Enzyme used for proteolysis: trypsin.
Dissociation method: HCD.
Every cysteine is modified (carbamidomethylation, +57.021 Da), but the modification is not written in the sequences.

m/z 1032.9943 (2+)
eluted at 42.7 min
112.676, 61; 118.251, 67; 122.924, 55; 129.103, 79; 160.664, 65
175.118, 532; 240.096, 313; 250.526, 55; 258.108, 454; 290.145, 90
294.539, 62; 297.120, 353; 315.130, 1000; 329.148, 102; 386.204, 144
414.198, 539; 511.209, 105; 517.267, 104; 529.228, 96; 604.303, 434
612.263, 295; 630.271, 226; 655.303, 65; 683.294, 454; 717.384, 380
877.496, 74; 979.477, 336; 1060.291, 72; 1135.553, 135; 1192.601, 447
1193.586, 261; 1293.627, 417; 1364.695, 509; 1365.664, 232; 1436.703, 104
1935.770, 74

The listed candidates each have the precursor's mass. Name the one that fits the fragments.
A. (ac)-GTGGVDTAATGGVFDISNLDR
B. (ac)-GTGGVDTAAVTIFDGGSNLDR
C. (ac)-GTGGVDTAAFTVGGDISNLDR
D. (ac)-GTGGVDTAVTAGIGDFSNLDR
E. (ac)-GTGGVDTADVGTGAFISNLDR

Answer: A ((ac)-GTGGVDTAATGGVFDISNLDR). Matched fragment ions of the b and y series: 15 for A, 11 for B, 12 for C, 10 for D and 11 for E.

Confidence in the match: 98%
Peaks accounted for: {"175.118": "y1", "240.096": "b3-18", "258.108": "b3", "290.145": "y2", "297.120": "b4-18", "315.130": "b4", "386.204": "y3-17", "414.198": "b5", "511.209": "b6-18", "517.267": "y4", "529.228": "b6", "604.303": "y5", "612.263": "b7-18", "630.271": "b7", "683.294": "b8-18", "717.384": "y6", "979.477": "y8", "1135.553": "y10", "1192.601": "y11", "1293.627": "y12", "1364.695": "y13"}